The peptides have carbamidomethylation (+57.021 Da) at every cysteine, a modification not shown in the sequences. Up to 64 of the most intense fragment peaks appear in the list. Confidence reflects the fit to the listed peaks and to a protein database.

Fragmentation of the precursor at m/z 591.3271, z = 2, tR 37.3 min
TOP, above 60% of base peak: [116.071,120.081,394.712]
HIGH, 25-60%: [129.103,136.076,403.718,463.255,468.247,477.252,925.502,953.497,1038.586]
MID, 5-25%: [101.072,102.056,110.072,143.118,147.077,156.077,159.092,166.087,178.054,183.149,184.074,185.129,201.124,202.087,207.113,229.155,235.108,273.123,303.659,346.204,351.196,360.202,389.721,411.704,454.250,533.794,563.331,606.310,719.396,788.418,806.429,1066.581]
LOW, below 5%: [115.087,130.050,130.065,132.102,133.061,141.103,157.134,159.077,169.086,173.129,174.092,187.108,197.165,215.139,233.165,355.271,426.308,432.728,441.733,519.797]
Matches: {"APRHGSLSFLP": "99%"}
Mods: none | Elemental formula: C54H84N16O14 | Calculated monoisotopic mass: 1180.6353 Da | Mass error: +3.7 ppm | Explained intensity: 69% | Bonds covered: 5 of 10 | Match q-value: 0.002 | Neutral mass: 1180.640 Da | Termini: one end was not made by the enzyme | Stretches of unproven order: A1-S6
What each peak is: imm H at 110.072, y1 at 116.071, imm F at 120.081, a2 at 141.103, int SL-CO at 173.129, int SL at 201.124, int SF-CO at 207.113, y2 at 229.155, int SF at 235.108, b6^2 at 303.659, b7-H2O^2 at 351.196, b7^2 at 360.202, b8-H2O^2 at 394.712, b8^2 at 403.718, y4 at 463.255, b9-H2O^2 at 468.247, b9^2 at 477.252, b10^2 at 533.794, b6 at 606.310, b7 at 719.396, b8-H2O at 788.418, b8 at 806.429, a9 at 925.502, b9 at 953.497, a10 at 1038.586, b10 at 1066.581

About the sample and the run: Material from Macrostomum lignano was analysed. Recorded for this sample: strain: DV1; material: tail tissue; extract: deglycosylated. Digestion: Lys-N. The fragmentation method was HCD, and the measurements were made on Q Exactive.